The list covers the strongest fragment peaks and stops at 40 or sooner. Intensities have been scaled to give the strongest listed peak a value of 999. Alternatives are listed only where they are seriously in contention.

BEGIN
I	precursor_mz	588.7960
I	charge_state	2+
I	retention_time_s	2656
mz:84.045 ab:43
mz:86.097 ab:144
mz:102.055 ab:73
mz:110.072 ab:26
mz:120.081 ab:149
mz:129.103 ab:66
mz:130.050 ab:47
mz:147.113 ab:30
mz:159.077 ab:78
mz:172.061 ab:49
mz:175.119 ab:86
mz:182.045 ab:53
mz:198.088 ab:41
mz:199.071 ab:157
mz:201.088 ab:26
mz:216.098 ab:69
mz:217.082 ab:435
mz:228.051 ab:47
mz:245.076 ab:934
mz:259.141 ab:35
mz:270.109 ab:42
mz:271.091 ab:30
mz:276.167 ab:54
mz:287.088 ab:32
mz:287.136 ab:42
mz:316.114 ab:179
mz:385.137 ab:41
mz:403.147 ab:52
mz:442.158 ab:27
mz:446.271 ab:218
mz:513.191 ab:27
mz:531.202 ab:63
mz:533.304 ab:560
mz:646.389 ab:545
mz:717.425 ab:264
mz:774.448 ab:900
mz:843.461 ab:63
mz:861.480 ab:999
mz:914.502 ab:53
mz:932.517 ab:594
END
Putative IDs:
1. N(+0.98)EASGALSGLTR (prob. 95%)
Modifications: deamidation on N1; Molecular formula: C47H81N15O20; Monoisotopic mass: 1175.5782 Da; Explained intensity: 90%; Backbone bonds with an ion: 9 of 11; Protein: threonine--tRNA ligase (SMACR_03505, A0A8S8ZFC1); Residues: 442-453; Species: Sordaria macrospora
Peak labels:
  84.045 Imm-E-H2O
  86.097 Imm-L/I
  102.055 Imm-E
  159.077 internal AS
  175.119 y1
  198.088 internal ASG-H2O
  201.088 internal EA
  216.098 internal ASG
  217.082 a2
  228.051 b2-NH3
  245.076 b2
  259.141 y2-NH3
  276.167 y2
  287.136 internal ASGA
  316.114 b3
  385.137 b4-H2O
  403.147 b4
  442.158 b5-H2O
  446.271 y4
  513.191 b6-H2O
  531.202 b6
  533.304 y5
  646.389 y6
  717.425 y7
  774.448 y8
  861.480 y9
  914.502 y10-H2O
  932.517 y10

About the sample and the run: Species of origin: Sordaria macrospora. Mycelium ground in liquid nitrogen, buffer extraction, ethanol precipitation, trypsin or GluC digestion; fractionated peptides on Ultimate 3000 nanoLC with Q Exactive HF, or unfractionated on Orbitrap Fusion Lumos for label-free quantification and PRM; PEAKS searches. Conditions of this sample: strain: R19027 (wild type); genotype: wild type; genome: PRJNA391581; material: mycelium; time: 7 days; medium: BMM liquid medium; method: trypsin digestion, pH 8. The enzyme used for digestion was trypsin.